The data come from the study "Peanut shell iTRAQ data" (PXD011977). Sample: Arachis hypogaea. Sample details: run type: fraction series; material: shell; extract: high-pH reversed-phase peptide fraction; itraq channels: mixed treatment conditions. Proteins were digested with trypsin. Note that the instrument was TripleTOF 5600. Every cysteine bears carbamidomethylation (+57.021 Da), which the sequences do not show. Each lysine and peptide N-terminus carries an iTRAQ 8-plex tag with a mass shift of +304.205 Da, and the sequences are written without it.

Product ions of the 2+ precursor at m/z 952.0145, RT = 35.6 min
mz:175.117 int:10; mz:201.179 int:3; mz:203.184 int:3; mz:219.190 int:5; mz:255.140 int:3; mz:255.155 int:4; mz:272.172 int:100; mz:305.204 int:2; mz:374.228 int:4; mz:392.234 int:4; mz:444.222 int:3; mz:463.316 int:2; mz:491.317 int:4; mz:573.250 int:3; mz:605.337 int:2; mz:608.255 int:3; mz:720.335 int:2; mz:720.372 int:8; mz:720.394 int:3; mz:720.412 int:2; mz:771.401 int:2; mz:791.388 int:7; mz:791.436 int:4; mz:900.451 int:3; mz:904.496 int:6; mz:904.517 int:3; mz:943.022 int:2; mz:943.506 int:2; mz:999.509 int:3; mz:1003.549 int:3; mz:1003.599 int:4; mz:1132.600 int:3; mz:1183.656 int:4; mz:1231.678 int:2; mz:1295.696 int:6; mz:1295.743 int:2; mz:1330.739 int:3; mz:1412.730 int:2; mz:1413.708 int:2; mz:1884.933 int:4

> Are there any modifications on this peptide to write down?
No reportable modification.

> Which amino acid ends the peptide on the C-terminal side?
Arginine, R.

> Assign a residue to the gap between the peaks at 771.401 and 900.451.
A difference of 129.050 is observed; it matches glutamate (E), residue mass 129.043.

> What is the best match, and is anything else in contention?
1) SVNDAIVEVVEGDPR (99%)

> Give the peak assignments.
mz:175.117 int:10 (y1); mz:201.179 int:3 (n/a); mz:203.184 int:3 (n/a); mz:219.190 int:5 (n/a); mz:255.140 int:3 (y2-NH3); mz:255.155 int:4 (n/a); mz:272.172 int:100 (y2); mz:305.204 int:2 (n/a); mz:374.228 int:4 (n/a); mz:392.234 int:4 (n/a); mz:444.222 int:3 (y4); mz:463.316 int:2 (a2); mz:491.317 int:4 (b2); mz:573.250 int:3 (n/a); mz:605.337 int:2 (n/a); mz:608.255 int:3 (n/a); mz:720.335 int:2 (n/a); mz:720.372 int:8 (b4); mz:720.394 int:3 (n/a); mz:720.412 int:2 (n/a); mz:771.401 int:2 (y7); mz:791.388 int:7 (n/a); mz:791.436 int:4 (n/a); mz:900.451 int:3 (y8); mz:904.496 int:6 (b6); mz:904.517 int:3 (n/a); mz:943.022 int:2 (n/a); mz:943.506 int:2 (prec-NH3++); mz:999.509 int:3 (y9); mz:1003.549 int:3 (n/a); mz:1003.599 int:4 (n/a); mz:1132.600 int:3 (b8); mz:1183.656 int:4 (n/a); mz:1231.678 int:2 (b9); mz:1295.696 int:6 (n/a); mz:1295.743 int:2 (n/a); mz:1330.739 int:3 (b10); mz:1412.730 int:2 (n/a); mz:1413.708 int:2 (n/a); mz:1884.933 int:4 (n/a)